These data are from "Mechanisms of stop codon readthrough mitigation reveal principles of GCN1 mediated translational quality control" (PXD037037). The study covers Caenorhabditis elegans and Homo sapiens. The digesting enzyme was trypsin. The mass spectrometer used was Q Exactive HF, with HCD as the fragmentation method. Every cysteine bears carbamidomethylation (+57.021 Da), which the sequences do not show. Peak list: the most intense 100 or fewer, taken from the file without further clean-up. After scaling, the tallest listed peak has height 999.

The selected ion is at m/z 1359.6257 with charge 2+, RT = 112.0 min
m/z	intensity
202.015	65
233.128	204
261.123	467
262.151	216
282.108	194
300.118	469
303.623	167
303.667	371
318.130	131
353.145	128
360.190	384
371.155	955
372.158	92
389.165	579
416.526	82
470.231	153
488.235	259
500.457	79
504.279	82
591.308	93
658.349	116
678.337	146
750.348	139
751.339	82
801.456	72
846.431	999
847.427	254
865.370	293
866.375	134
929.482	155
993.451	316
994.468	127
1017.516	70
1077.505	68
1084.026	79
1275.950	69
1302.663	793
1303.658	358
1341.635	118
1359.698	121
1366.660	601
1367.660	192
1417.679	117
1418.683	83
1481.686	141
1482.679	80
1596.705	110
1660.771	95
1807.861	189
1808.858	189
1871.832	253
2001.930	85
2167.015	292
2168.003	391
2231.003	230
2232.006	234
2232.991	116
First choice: DTTAVPYVFQDDPYLM[Oxidation]PASSLESR - 0.99
Mods: oxidation on M16
Formula: C120H180N28O42S
Precursor mass error: -6.0 ppm
Share of listed intensity explained: 73%
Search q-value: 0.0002
Order not fixed by the main ion series: D1-T3, P6-V8, P13-L15, P17-A18, L21-E22, S23-R24
Peak labels: y2 = 262.151, y4 = 504.279, y5 = 591.308, y6 = 678.337, y8 = 846.431, y9 = 993.451, y12 = 1366.660, y13 = 1481.686, y14 = 1596.705, y16 = 1871.832, y19 = 2231.003, b3 = 318.130, b4 = 389.165, b5 = 488.235, b9 = 994.468, y12-64 = 1302.663, y15-64 = 1660.771, y19-64 = 2167.015, b3-18 = 300.118, b4-18 = 371.155, b5-18 = 470.231, internal PY-28 = 233.128, internal PY = 261.123, internal VPY = 360.190, b4-18 iso1 = 372.158, y12-64 iso1 = 1303.658, y12 iso1 = 1367.660, y13 iso1 = 1482.679, y19-64 iso1 = 2168.003, y19 iso1 = 2232.006, y19 iso2 = 2232.991